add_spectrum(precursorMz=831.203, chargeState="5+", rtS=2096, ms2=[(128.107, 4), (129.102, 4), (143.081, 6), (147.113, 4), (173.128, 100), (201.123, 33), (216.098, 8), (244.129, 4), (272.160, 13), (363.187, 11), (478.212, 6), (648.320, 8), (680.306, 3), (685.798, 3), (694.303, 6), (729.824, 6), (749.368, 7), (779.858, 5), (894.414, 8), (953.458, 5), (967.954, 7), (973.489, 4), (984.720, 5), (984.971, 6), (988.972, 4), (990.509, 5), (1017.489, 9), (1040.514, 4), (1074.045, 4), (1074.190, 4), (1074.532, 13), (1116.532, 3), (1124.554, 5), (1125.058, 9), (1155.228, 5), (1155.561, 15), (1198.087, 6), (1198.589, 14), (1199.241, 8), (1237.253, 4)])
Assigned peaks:
y1	147.11
y3	363.19
y4	478.21
y6	648.32
y7	749.37
y9	990.51
y15²⁺	894.41
y16²⁺	967.95
y17²⁺	1017.49
y19²⁺	1124.55
y20²⁺	1198.09
y27³⁺	1040.51
y28³⁺	1074.19
y30³⁺	1155.23
b2	201.12
b3	272.16
y1-H2O	129.10
y9-NH3	973.49
a2	173.13
int AA	143.08
int TN	216.10
int AAT	244.13
y28³⁺ M+1	1074.53
y19²⁺ M+1	1125.06
y30³⁺ M+1	1155.56
y20²⁺ M+1	1198.59
Best hit: TVAATNMNETSSRSHAVFTIVFTQRC(+57.02)HDQLTGLDSEK - 99%
PTMs: carbamidomethylation on C26; Molecular formula: C174H279N53O61S2; Intensity explained: 83%; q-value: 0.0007; Protein: Kinesin-like protein KIF1C (KIF1C, O43896); Taxon: Homo sapiens; Observed mass: 4150.979 Da

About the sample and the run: Digestion protease: trypsin. Spectrometer: Orbitrap Fusion.